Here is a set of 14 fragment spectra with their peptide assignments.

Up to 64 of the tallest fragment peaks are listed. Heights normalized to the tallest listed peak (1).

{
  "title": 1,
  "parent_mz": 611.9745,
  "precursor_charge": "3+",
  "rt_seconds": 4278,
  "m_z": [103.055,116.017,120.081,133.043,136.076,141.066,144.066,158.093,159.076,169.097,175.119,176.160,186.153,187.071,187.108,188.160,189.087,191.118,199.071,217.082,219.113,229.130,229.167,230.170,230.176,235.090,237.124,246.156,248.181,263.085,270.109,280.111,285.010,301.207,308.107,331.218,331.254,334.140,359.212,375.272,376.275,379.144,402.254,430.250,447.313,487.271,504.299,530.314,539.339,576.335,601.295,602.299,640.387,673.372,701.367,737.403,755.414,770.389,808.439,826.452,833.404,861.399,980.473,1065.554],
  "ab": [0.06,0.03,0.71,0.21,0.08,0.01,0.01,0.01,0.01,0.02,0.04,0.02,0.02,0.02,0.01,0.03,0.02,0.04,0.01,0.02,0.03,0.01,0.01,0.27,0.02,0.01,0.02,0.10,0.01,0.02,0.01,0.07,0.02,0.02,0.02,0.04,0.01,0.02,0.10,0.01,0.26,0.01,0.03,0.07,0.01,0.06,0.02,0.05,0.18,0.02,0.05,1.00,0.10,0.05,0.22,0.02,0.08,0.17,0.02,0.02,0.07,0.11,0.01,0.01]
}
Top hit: [+229.1629]-EAGDVC[+57.0215]FADTYK[+229.1629], probability 0.99
Assigned peaks:
376.275: y1
539.339: y2
640.387: y3
755.414: y4
826.452: y5
359.212: b1
430.250: b2
487.271: b3
602.299: b4
701.367: b5
861.399: b6
737.403: y4-H2O
808.439: y5-H2O
331.218: a1
402.254: a2
673.372: a5
833.404: a6
159.076: int AD-CO
187.071: int AD
189.087: int DT-CO
191.118: int FA-CO
199.071: int DT-H2O
217.082: int DT
219.113: int FA
280.111: int C[+57.0215]F-CO
308.107: int C[+57.0215]F
334.140: int FAD
379.144: int C[+57.0215]FA
120.081: immonium F
133.043: immonium C(cam)
136.076: immonium Y
230.170: tag ion

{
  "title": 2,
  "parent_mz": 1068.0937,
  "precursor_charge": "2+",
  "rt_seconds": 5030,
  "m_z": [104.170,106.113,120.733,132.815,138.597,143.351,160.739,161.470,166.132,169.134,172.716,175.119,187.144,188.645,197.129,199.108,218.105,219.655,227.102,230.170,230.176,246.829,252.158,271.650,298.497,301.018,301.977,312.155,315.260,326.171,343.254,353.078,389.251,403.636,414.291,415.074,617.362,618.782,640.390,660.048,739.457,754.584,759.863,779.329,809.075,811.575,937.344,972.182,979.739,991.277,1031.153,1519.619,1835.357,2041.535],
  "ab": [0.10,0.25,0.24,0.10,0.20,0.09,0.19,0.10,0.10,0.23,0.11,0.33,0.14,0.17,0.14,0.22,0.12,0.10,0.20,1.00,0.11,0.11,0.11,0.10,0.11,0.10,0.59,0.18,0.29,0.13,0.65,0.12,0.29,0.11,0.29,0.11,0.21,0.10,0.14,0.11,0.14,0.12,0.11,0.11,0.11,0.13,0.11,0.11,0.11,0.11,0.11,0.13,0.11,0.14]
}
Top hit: [+229.1629]-LAPEVLEPEPVDIDTIR, probability 0.90
Assigned peaks:
175.119: y1
389.251: y3
617.362: y5
343.254: b1
414.291: b2
640.390: b4
739.457: b5
315.260: a1
312.155: int PVD
326.171: int PEV
230.170: tag ion

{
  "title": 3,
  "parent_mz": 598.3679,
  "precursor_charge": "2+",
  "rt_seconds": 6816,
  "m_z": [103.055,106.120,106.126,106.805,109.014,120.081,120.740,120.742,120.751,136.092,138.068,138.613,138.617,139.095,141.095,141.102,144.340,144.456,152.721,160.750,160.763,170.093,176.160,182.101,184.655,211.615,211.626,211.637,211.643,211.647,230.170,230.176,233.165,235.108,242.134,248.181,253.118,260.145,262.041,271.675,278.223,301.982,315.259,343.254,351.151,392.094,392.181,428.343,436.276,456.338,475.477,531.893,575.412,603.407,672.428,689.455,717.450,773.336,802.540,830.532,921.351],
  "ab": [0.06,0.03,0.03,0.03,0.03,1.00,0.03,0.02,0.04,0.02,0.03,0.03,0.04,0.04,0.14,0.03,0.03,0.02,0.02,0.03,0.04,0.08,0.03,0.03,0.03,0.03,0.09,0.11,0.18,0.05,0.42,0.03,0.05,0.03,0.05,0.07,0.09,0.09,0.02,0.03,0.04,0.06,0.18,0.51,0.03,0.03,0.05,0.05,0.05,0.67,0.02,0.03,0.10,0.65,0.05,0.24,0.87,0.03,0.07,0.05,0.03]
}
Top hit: [+229.1629]-LLFNIIFS, probability 0.99
Assigned peaks:
253.118: y2
343.254: b1
456.338: b2
603.407: b3
717.450: b4
830.532: b5
235.108: y2-H2O
315.259: a1
428.343: a2
575.412: a3
689.455: a4
802.540: a5
120.081: immonium F
230.170: tag ion

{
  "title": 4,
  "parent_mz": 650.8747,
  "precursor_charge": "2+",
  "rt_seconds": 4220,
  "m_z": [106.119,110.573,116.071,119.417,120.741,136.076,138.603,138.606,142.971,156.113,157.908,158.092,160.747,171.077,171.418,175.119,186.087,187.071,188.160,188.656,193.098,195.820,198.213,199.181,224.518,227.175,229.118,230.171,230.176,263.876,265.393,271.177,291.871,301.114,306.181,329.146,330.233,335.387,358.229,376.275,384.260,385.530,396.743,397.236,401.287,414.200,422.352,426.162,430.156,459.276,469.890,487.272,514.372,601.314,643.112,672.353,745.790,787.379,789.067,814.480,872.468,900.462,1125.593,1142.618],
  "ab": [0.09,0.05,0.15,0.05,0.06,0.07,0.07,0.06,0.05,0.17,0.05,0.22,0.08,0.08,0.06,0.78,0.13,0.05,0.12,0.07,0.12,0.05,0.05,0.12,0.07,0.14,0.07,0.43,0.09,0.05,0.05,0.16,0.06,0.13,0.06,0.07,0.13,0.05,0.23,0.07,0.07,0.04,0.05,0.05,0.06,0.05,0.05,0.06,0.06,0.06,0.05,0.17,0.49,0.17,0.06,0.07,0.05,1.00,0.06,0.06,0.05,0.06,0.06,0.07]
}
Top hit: [+229.1629]-QENADILLR, probability 0.99
Assigned peaks:
175.119: y1
401.287: y3
514.372: y4
814.480: y7
358.229: b1
487.272: b2
601.314: b3
672.353: b4
787.379: b5
900.462: b6
158.092: y1-NH3
271.177: y2-NH3
384.260: y3-NH3
330.233: a1
459.276: a2
872.468: a6
186.087: int NA
187.071: int AD
199.181: int IL-CO
227.175: int IL
229.118: int DI
301.114: int NAD
414.200: int NADI
430.156: int ENAD
230.171: tag ion

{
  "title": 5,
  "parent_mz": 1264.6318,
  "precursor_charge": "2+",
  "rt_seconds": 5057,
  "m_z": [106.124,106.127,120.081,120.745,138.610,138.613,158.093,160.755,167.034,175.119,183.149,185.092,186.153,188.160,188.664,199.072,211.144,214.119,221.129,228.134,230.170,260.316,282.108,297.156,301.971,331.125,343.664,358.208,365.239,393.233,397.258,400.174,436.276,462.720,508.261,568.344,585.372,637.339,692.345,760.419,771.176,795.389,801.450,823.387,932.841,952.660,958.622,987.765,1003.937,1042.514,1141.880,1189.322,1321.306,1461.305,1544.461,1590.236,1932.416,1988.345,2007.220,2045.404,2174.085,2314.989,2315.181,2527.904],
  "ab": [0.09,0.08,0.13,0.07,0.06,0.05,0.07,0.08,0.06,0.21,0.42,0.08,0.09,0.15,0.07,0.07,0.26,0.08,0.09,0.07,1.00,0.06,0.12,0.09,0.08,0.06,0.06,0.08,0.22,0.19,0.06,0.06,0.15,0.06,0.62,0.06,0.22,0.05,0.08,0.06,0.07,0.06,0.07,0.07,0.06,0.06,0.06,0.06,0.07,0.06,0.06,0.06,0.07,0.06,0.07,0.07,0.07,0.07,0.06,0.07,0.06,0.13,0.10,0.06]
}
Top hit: [+229.1629]-YDPSMTFSENVNLSEPILSR, probability 0.90
Assigned peaks:
175.119: y1
585.372: y5
801.450: y7
393.233: b1
508.261: b2
692.345: b4
823.387: b5
158.093: y1-NH3
358.208: y3-NH3
568.344: y5-NH3
365.239: a1
795.389: a5
331.125: int SEN
120.081: immonium F
230.170: tag ion

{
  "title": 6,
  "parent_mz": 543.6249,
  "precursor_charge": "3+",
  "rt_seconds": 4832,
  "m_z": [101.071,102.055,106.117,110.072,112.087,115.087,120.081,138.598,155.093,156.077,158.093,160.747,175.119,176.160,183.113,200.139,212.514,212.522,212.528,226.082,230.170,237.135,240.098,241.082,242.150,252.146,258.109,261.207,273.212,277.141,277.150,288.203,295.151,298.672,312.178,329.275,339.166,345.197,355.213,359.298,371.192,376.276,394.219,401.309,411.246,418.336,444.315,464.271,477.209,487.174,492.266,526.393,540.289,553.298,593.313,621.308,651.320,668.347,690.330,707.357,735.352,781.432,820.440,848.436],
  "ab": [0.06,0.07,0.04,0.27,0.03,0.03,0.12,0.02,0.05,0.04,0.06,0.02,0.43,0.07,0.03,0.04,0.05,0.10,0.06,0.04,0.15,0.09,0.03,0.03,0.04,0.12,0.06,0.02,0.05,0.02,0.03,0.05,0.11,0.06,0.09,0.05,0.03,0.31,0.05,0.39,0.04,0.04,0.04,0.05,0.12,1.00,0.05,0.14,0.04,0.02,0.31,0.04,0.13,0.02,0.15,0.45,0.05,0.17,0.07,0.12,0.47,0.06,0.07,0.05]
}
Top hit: [+229.1629]-DFENLLQEVHR, probability 0.99
Assigned peaks:
175.119: y1
312.178: y2
411.246: y3
540.289: y4
668.347: y5
781.432: y6
345.197: b1
492.266: b2
621.308: b3
735.352: b4
848.436: b5
158.093: y1-NH3
295.151: y2-NH3
394.219: y3-NH3
651.320: y5-NH3
464.271: a2
593.313: a3
707.357: a4
820.440: a5
237.135: int VH
240.098: int QE-H2O
242.150: int LQ
258.109: int QE
371.192: int LQE
101.071: immonium Q
102.055: immonium E
110.072: immonium H
112.087: immonium R-NH3
120.081: immonium F
230.170: tag ion

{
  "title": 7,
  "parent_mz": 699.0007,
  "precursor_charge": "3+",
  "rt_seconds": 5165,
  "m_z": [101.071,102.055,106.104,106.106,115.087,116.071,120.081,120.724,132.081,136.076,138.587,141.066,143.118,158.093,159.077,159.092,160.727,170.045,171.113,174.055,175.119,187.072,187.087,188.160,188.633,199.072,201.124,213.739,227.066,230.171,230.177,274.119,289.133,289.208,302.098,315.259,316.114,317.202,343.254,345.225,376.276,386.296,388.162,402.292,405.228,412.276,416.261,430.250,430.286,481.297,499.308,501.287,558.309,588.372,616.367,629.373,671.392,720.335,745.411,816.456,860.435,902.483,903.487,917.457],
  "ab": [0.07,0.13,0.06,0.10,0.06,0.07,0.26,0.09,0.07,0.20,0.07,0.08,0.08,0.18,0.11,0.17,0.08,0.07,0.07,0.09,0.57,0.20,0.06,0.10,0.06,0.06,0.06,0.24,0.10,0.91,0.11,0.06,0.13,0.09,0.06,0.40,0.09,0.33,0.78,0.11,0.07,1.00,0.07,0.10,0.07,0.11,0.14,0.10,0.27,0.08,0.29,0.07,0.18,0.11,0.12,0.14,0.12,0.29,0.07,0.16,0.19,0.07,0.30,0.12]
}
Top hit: [+229.1629]-SIWEDGEESLGEEVMR, probability 0.99
Assigned peaks:
175.119: y1
405.228: y3
720.335: y6
317.202: b1
430.286: b2
616.367: b3
745.411: b4
860.435: b5
917.457: b6
158.093: y1-NH3
289.133: y2-NH3
412.276: b2-H2O
289.208: a1
402.292: a2
588.372: a3
302.098: int EDG
316.114: int GEE
102.055: immonium E
159.092: immonium W
230.171: tag ion

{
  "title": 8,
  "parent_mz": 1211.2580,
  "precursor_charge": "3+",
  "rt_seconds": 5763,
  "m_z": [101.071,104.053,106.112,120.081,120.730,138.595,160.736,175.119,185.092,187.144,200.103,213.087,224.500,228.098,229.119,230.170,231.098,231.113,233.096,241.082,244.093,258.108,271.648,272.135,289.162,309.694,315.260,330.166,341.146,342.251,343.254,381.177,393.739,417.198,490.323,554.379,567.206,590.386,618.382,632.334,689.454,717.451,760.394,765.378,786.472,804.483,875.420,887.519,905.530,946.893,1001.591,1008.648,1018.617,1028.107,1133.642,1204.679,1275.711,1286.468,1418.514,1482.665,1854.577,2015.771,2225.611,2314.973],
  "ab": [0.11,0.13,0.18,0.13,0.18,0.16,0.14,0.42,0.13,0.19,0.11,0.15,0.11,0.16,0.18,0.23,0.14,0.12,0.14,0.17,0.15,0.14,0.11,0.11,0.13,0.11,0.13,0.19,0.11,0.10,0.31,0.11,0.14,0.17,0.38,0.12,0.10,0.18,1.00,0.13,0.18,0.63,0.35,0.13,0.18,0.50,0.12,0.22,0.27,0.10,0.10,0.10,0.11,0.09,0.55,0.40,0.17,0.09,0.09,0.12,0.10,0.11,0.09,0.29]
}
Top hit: [+229.1629]-LFQVSTLDAAMTGSLAGAEGFTTEEDQETLNR, probability 0.99
Assigned peaks:
175.119: y1
289.162: y2
632.334: y5
760.394: y6
875.420: y7
1482.665: y12
343.254: b1
490.323: b2
618.382: b3
717.451: b4
804.483: b5
905.530: b6
1018.617: b7
1133.642: b8
1204.679: b9
1275.711: b10
272.135: y2-NH3
786.472: b5-H2O
887.519: b6-H2O
1001.591: b7-NH3
315.260: a1
590.386: a3
689.454: a4
200.103: int AGA
213.087: int TE-H2O
229.119: int LD
231.098: int TE
233.096: int MT
244.093: int DQ
258.108: int QE
330.166: int TLD
417.198: int STLD
101.071: immonium Q
104.053: immonium M
120.081: immonium F
230.170: tag ion

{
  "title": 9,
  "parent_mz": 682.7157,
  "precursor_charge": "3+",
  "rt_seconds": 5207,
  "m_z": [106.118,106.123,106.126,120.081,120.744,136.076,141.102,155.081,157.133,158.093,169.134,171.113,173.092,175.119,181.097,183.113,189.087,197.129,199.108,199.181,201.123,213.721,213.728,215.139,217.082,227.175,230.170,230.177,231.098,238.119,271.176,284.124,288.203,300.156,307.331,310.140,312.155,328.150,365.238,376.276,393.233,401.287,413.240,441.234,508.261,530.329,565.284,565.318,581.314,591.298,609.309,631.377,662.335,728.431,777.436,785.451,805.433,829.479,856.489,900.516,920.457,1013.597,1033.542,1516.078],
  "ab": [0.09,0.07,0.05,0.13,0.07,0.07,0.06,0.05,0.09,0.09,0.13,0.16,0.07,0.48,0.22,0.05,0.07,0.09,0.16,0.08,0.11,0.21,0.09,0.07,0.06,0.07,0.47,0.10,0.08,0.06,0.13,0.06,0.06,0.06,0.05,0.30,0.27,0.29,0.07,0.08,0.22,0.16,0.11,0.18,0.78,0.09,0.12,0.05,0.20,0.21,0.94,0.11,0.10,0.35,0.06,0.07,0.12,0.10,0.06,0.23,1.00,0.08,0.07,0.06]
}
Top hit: [+229.1629]-YDTPVDIIATPTEIIR, probability 0.99
Assigned peaks:
175.119: y1
288.203: y2
401.287: y3
530.329: y4
631.377: y5
728.431: y6
829.479: y7
900.516: y8
1013.597: y9
393.233: b1
508.261: b2
609.309: b3
805.433: b5
920.457: b6
1033.542: b7
158.093: y1-NH3
271.176: y2-NH3
591.298: b3-H2O
365.238: a1
581.314: a3
777.436: a5
155.081: int AT-H2O
169.134: int PV-CO
171.113: int TP-CO
173.092: int AT
181.097: int TP-H2O
189.087: int DT-CO
197.129: int PV
199.108: int TP
199.181: int II-CO
217.082: int DT
227.175: int II
231.098: int TE
300.156: int TPT
310.140: int PTE-H2O
312.155: int PVD
328.150: int PTE
413.240: int DIIA
441.234: int PTEI
136.076: immonium Y
230.170: tag ion

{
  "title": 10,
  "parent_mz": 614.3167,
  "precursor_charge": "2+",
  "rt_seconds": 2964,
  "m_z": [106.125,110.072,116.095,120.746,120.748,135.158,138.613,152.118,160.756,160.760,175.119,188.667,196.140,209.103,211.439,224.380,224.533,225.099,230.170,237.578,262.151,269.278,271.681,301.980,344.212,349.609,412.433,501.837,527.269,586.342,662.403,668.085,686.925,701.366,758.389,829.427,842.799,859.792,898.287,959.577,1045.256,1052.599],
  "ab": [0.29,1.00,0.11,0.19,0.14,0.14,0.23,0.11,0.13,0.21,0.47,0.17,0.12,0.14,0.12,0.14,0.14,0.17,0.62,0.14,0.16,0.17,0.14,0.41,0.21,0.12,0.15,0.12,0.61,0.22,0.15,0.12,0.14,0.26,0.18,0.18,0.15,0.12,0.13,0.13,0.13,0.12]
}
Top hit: [+229.1629]-NLEDGAHSR, probability 0.99
Assigned peaks:
175.119: y1
262.151: y2
527.269: y5
344.212: b1
586.342: b3
701.366: b4
758.389: b5
829.427: b6
110.072: immonium H
230.170: tag ion

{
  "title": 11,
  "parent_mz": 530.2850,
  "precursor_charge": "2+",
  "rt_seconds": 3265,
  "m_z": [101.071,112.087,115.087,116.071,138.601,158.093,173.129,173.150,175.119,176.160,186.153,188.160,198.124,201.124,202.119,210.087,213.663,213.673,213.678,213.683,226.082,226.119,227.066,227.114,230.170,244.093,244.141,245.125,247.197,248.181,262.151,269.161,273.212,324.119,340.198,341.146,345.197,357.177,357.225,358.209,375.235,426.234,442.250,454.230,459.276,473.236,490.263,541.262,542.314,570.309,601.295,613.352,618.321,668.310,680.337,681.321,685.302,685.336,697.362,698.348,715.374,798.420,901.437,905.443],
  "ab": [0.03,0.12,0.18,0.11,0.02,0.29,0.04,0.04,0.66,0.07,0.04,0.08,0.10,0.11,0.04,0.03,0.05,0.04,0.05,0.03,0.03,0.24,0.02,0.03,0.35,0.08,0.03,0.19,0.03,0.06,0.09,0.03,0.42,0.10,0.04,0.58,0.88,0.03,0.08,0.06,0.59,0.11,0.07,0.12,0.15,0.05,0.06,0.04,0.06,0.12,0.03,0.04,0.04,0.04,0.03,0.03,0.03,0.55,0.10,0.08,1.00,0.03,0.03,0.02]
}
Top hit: [+229.1629]-DPQDLSR, probability 0.99
Assigned peaks:
175.119: y1
262.151: y2
375.235: y3
490.263: y4
618.321: y5
715.374: y6
345.197: b1
442.250: b2
570.309: b3
685.336: b4
798.420: b5
158.093: y1-NH3
244.141: y2-H2O
245.125: y2-NH3
357.225: y3-H2O
358.209: y3-NH3
473.236: y4-NH3
601.295: y5-NH3
697.362: y6-H2O
698.348: y6-NH3
668.310: b4-NH3
542.314: a3
173.129: int LS-CO
198.124: int PQ-CO
201.124: int LS
226.119: int PQ
244.093: int QD
341.146: int PQD
357.177: int QDL
454.230: int PQDL
541.262: int PQDLS
101.071: immonium Q
112.087: immonium R-NH3
230.170: tag ion

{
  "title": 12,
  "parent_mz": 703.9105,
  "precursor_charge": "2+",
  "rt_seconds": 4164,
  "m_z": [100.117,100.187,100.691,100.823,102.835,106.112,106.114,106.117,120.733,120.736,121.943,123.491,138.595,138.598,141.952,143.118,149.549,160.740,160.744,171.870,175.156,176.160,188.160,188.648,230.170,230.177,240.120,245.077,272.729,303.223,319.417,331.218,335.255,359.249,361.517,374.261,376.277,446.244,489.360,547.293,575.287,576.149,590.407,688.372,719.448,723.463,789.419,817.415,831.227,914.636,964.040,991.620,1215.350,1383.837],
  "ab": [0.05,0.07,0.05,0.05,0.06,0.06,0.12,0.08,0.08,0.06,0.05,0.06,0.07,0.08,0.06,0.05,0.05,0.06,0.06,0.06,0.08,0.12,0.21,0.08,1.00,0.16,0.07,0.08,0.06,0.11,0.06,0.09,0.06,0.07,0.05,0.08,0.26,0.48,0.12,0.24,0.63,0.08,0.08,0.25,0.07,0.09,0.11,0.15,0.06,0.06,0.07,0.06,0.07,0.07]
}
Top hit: [+229.1629]-TDELETIK[+229.1629], probability 0.99
Assigned peaks:
376.277: y1
489.360: y2
590.407: y3
719.448: y4
331.218: b1
446.244: b2
575.287: b3
688.372: b4
817.415: b5
359.249: y1-NH3
303.223: a1
547.293: a3
789.419: a5
230.170: tag ion

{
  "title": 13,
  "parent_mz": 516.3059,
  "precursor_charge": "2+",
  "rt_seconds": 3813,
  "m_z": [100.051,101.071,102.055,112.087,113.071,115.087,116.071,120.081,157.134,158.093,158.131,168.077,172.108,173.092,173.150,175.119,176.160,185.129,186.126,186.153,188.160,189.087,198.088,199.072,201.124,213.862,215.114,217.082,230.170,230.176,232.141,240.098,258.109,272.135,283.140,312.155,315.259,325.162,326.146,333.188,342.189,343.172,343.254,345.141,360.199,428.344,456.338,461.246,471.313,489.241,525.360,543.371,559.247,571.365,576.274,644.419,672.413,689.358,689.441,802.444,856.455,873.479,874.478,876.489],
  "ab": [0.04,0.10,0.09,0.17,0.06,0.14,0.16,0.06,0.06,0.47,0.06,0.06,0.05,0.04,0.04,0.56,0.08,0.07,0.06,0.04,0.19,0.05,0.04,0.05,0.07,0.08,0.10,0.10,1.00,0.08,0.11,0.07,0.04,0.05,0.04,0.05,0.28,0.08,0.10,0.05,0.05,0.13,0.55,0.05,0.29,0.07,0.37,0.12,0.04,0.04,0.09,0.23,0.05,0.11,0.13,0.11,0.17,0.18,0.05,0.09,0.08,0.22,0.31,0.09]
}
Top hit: [+229.1629]-LLSEQGR, probability 0.99
Assigned peaks:
175.119: y1
232.141: y2
360.199: y3
489.241: y4
576.274: y5
689.358: y6
343.254: b1
456.338: b2
543.371: b3
672.413: b4
158.093: y1-NH3
215.114: y2-NH3
342.189: y3-H2O
343.172: y3-NH3
559.247: y5-NH3
525.360: b3-H2O
315.259: a1
428.344: a2
644.419: a4
189.087: int SE-CO
199.072: int SE-H2O
201.124: int LS
217.082: int SE
240.098: int EQ-H2O
258.109: int EQ
345.141: int SEQ
101.071: immonium Q
102.055: immonium E
112.087: immonium R-NH3
230.170: tag ion

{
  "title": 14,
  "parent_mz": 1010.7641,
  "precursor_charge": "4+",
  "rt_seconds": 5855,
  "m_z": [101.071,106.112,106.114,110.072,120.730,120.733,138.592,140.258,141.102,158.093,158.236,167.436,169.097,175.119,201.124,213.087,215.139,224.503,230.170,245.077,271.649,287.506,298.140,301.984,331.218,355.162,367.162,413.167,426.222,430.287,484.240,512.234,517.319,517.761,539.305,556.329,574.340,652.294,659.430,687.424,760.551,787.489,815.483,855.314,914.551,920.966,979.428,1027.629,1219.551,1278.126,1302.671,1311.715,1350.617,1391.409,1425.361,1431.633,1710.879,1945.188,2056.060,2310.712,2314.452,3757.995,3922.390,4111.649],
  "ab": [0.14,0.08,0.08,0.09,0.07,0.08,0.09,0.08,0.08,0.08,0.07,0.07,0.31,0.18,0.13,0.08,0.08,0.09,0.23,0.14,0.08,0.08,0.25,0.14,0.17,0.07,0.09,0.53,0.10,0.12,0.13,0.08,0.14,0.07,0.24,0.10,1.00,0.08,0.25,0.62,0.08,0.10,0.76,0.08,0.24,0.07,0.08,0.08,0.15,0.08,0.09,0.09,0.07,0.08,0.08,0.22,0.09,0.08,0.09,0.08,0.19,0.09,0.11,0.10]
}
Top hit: [+229.1629]-TVSGIQVIPAEDVASIEDIITIDPDC[+57.0215]YELDLNHR, probability 0.90
Assigned peaks:
175.119: y1
426.222: y3
539.305: y4
1219.551: y9
1431.633: y11
331.218: b1
430.287: b2
517.319: b3
574.340: b4
687.424: b5
815.483: b6
914.551: b7
1027.629: b8
158.093: y1-NH3
556.329: b4-H2O
659.430: a5
787.489: a6
141.102: int PA-CO
169.097: int PA
201.124: int SI
213.087: int DP
215.139: int IT
245.077: int ED
298.140: int PAE
413.167: int PAED
512.234: int PAEDV
101.071: immonium Q
110.072: immonium H
230.170: tag ion

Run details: The material is from Drosophila melanogaster. iPOND (isolation of proteins on nascent DNA) coupled to TMT quantitative proteomics was used to identify replication fork-associated proteins in post-MZT Drosophila embryos and cultured S2 cells. EdU pulse-labelled samples were compared with thymidine chase controls across biological replicates multiplexed in one TMT experiment per system. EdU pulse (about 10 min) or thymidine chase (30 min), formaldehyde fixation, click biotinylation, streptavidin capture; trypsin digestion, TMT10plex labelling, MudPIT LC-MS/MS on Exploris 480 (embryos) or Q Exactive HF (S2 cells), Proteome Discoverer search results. The sample: material: whole embryos; time: 3-5 h after egg laying (post-MZT); extract: iPOND streptavidin pull-down of EdU-labelled nascent chromatin; multiplexed conditions: EdU pulse and thymidine chase replicates. Protease used: trypsin. The data were collected using HCD fragmentation.